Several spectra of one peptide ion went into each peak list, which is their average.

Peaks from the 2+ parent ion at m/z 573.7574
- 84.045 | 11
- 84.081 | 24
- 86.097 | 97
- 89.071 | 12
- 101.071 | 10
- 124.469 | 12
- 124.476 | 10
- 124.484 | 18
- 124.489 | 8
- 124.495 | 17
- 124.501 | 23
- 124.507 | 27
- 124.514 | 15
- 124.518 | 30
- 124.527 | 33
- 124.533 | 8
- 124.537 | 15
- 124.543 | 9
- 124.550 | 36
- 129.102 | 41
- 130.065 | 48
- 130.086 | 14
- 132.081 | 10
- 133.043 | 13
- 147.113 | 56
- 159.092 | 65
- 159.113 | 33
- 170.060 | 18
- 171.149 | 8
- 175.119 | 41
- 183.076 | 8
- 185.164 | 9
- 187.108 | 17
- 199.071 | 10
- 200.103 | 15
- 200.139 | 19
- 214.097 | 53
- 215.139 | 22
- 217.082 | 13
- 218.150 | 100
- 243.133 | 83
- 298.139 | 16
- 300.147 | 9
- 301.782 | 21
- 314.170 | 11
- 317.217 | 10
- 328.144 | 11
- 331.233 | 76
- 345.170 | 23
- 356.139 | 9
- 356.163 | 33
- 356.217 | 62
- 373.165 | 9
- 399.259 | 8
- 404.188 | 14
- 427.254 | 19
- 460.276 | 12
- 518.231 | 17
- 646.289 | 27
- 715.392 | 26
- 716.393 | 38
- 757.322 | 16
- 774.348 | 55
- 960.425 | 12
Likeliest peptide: WWQQNGGDR 0.99
Modifications: none
Theoretical neutral mass: 1145.5003 Da
Backbone bonds with an ion: 6 of 8
From protein: Zinc chaperone YeiR (yeiR, P33030)
Residues: 168-176
Protein's organism: Escherichia coli
Ion assignments: 84.045 immonium Q-17, 101.071 immonium Q, 159.092 immonium W, 175.119 y1, 345.170 a2, 373.165 b2, 404.188 y4, 518.231 y5, 646.289 y6, 757.322 y7-17, 774.348 y7, 960.425 y8

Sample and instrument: The sample was sourced from Escherichia coli. Fragmented by HCD.